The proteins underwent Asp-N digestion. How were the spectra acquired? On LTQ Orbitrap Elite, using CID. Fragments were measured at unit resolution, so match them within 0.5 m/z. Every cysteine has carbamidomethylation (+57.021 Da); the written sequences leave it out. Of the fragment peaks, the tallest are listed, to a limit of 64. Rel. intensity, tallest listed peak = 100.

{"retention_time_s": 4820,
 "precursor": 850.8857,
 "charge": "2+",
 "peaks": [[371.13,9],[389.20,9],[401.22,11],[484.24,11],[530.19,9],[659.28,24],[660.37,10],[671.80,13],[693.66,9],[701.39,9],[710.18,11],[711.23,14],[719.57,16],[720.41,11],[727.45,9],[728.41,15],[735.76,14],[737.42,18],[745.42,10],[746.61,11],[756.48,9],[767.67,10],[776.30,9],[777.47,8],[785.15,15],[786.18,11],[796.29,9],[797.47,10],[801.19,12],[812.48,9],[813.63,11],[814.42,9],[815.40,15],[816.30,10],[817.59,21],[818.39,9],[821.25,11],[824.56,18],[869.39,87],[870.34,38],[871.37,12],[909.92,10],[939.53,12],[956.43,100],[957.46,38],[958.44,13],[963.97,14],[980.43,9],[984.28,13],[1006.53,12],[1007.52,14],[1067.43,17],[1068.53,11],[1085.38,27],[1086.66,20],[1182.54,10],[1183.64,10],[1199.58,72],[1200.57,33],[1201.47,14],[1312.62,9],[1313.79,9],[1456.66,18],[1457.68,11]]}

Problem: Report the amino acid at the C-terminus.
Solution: N (asparagine).

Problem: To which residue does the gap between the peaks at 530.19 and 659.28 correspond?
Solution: The gap is 129.09, which matches glutamate (E), residue mass 129.04.

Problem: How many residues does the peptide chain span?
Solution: It has 15 residues.

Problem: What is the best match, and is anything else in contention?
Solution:
1. MIGSINESPIEEHMN | confident

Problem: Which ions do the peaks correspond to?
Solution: y3 (401.22), y4 (530.19), y5 (659.28), y7 (869.39), y8 (956.43), y9 (1085.38), y10 (1199.58), y11 (1312.62), y13 (1456.66), b4 (389.20), b7 (745.42), y9-H2O (1067.43), y10-NH3 (1182.54), b4-H2O (371.13), b5-H2O (484.24), b7-H2O (727.45), b7-NH3 (728.41), b8-NH3 (815.40), y5 M+1 (660.37), b8-NH3 M+1 (816.30), y7 M+1 (870.34), y8 M+1 (957.46), y9-H2O M+1 (1068.53), y10 M+1 (1200.57), y11 M+1 (1313.79), y13 M+1 (1457.68)

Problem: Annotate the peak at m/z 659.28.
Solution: m/z 659.28 is y5: the last 5 residues (EEHMN), charge 1+.